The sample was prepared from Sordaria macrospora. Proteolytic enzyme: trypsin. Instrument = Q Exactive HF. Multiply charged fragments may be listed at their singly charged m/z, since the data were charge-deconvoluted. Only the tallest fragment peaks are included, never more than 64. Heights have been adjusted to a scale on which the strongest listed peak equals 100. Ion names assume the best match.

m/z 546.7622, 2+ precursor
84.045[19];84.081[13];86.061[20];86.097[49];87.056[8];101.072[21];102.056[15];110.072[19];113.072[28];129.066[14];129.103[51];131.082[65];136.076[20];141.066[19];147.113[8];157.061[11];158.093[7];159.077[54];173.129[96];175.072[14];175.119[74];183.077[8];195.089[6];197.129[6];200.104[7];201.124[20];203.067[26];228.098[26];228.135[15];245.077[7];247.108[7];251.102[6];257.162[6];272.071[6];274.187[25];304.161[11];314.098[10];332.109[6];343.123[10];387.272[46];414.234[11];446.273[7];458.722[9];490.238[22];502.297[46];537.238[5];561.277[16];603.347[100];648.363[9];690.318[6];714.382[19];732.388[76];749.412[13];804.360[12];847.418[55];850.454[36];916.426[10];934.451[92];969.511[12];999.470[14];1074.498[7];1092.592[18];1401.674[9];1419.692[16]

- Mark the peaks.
  y1 175.119, y2 274.187, y3 387.272, y4 502.297, y5 603.347, y6 732.388, y7 847.418, y8 934.451, b2 159.077, y1-NH3 158.093, y2-NH3 257.162, y6-H2O 714.382, y8-H2O++ 458.722, b2-H2O 141.066, b3-H2O 228.098, b4-H2O 343.123, a2 131.082, int SD-CO 175.072, int SD 203.067, int DE 245.077, int SDE-H2O 314.098, int SDE 332.109, immonium E-H2O 84.045, immonium L/I 86.097, immonium E 102.056

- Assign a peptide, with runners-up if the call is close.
  GTSDETDIVR [99%]

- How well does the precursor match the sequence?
  m/z (calc) = 546.7620; error = +0.3 ppm.

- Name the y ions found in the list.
  y1, y2, y3, y4, y5, y6, y7 and y8.

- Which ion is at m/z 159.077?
  m/z 159.077 = b2; the first 2 residues (GT), charge 1+.

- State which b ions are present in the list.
  b2.